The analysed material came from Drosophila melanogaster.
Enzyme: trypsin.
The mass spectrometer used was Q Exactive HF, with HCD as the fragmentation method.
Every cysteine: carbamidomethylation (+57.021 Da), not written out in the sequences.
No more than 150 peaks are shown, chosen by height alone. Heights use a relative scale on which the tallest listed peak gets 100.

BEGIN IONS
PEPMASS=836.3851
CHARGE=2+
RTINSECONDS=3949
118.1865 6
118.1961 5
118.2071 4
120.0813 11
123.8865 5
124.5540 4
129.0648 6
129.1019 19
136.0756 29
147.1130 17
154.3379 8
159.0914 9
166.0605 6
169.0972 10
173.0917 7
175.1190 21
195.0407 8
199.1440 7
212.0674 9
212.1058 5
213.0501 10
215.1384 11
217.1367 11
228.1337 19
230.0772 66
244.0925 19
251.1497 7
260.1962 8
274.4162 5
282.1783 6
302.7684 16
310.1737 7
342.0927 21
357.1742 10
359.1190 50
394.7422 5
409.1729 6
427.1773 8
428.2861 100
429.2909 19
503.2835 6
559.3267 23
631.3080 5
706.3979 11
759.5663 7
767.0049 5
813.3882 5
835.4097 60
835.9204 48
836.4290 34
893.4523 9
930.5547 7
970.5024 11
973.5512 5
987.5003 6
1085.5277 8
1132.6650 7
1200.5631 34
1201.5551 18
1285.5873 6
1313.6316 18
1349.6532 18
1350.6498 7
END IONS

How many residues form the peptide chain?
14 residues.

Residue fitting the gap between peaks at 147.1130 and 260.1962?
The gap equals 113.0832 and corresponds to leucine or isoleucine (L/I), which has a residue mass of 113.0841.

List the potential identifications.
DNEIDDTYFMPALK
Assignment confidence: secure

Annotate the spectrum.
y1 = 147.11, y2 = 260.20, y4 = 428.29, y5 = 559.33, y6 = 706.40, y8 = 970.50, y9 = 1085.53, y10 = 1200.56, y11 = 1313.63, b2 = 230.08, b3 = 359.12, y1-H2O = 129.10, b2-H2O = 212.07, b2-NH3 = 213.05, b3-NH3 = 342.09, internal-PA = 169.10, internal-NE = 244.09, internal-PAL = 282.18, internal-NEI = 357.17, imm(F) = 120.08, imm(Y) = 136.08, y4+i = 429.29

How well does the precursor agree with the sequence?
Calculation gives m/z 836.3822, hence an error of +3.5 ppm.

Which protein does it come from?
Probable cytochrome P450 28d1 (Cyp28d1, Q9VMT5), residues 478 to 491.

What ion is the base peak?
m/z 428.2861 is assigned as y4, that is, the last 4 residues (PALK), charge 1+.